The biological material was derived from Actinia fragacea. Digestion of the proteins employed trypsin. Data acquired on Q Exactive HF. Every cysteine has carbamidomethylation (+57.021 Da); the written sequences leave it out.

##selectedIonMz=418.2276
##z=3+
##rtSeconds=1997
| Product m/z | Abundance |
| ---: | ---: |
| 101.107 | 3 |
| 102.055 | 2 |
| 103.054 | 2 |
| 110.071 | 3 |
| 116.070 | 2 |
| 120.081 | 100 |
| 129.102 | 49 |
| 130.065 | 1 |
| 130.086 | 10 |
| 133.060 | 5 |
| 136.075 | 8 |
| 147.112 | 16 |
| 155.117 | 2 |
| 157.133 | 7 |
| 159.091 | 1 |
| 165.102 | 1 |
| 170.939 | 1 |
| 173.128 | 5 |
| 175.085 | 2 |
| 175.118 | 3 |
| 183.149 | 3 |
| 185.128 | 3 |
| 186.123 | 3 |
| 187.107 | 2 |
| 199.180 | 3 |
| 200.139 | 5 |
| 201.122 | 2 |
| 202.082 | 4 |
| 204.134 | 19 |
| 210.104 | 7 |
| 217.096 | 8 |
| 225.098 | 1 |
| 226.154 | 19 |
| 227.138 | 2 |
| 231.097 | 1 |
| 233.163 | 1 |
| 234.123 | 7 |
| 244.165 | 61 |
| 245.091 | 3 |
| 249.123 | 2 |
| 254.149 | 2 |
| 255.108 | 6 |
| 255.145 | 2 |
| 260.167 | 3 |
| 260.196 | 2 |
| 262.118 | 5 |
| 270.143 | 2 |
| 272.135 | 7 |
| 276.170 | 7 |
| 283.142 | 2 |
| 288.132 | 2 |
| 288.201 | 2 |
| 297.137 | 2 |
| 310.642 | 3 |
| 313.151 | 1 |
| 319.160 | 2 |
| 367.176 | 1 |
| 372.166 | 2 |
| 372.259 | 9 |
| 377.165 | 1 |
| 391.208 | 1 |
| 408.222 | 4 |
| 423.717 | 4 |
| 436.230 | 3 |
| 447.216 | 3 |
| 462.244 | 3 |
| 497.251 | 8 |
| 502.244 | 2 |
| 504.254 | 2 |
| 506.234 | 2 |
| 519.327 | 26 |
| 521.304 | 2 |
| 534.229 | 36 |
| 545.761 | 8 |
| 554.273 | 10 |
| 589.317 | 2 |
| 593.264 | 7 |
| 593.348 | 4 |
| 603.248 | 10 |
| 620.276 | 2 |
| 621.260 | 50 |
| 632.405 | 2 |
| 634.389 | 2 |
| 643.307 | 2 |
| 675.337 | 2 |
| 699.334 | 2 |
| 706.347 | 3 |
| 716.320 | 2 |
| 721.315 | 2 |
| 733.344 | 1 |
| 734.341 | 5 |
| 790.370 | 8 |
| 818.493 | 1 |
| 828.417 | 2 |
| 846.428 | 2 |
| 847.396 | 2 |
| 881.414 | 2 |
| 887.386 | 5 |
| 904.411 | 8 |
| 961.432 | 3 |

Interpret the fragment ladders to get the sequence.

The precursor's neutral mass is 1251.661 Da, given m/z 418.2276 and charge 3+.

y ladder (C-terminus first), start = water + proton (19.018):
y1 147.112: +128.094 = K
y2 244.165: +97.053 = P
y3 372.259: +128.094 = K
y4 519.327: +147.068 = F
y5 632.405: +113.078 = L/I
MH+ - last y ion: 620.26 = an open gap

b-ion ladder, read starting at the N-terminus, from a single proton (1.007):
b2 272.135: +271.128 = a gap, perhaps D + R
b4 534.229: +262.094 = a gap, perhaps D + F, or M + M
b5 621.260: +87.031 = S
b6 734.341: +113.081 = L/I
b7 881.414: +147.073 = F
Spacing between the final b ion and MH+ minus water: 353.24 = an open gap

Partial sequence: {271.128}{262.094}SLFKPK. Each L may be isoleucine.

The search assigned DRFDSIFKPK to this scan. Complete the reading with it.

DR accounts for the 271.128 gap (calc. 271.128).
FD accounts for the 262.094 gap (calc. 262.095).
Total: 1251.661 Da calculated, 1251.661 Da from the precursor.

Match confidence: confident, 99%
Peaks accounted for: immonium K (101.107); immonium F (120.081); y1-H2O (129.102); y1-NH3 (130.086); y1 (147.112); internal SI-CO (173.128); internal SI (201.122); b3++ (210.104); y2-H2O (226.154); y2-NH3 (227.138); y2 (244.165); b2-NH3 (255.108); y4++ (260.167); b2 (272.135); internal FK (276.170); y3 (372.259); a3 (391.208); a4 (506.234); y4 (519.327); b4 (534.229); a5 (593.264); b5-H2O (603.248); b5 (621.260); y5 (632.405); a6 (706.347); b6 (734.341); b7 (881.414)